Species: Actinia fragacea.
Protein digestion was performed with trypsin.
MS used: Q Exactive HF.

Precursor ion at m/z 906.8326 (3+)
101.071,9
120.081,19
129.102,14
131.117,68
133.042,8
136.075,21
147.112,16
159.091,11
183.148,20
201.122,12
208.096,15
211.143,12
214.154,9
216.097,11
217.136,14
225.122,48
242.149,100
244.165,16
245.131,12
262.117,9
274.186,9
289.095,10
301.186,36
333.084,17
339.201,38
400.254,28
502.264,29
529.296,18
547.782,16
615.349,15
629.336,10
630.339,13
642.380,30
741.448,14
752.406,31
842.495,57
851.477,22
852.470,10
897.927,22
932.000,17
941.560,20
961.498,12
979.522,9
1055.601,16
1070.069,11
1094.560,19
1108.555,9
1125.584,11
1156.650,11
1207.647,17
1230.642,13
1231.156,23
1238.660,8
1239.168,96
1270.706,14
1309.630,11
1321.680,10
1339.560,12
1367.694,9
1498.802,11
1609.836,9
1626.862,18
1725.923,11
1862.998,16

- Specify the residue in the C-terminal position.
  Lysine, written K.

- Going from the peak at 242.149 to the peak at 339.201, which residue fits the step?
  The separation is 97.052, consistent with proline (P) at residue mass 97.053.

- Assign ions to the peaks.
  y1 (147.112), y2 (244.165), y3 (301.186), y4 (400.254), y5 (529.296), y9 (941.560), y10 (1055.601), y11 (1156.650), y12 (1270.706), y14 (1498.802), y15 (1626.862), y16 (1725.923), y17 (1862.998), y17^2+ (932.000), y19^2+ (1070.069), y22^2+ (1239.168), b2 (242.149), b3 (339.201), y1-H2O (129.102), y15-NH3 (1609.836), y20-NH3^2+ (1125.584), y22-NH3^2+ (1230.642), b2-NH3 (225.122), a2 (214.154), internal-PL-CO (183.148), internal-TV (201.122), internal-PL (211.143), internal-NT (216.097), internal-PLQY (502.264), internal-PLQYI (615.349), internal-PLQYIH (752.406), imm. Q (101.071), imm. Y (136.075)

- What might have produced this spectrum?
  IQPLQYIHVQDLNTNITVVEVGPK [almost certain]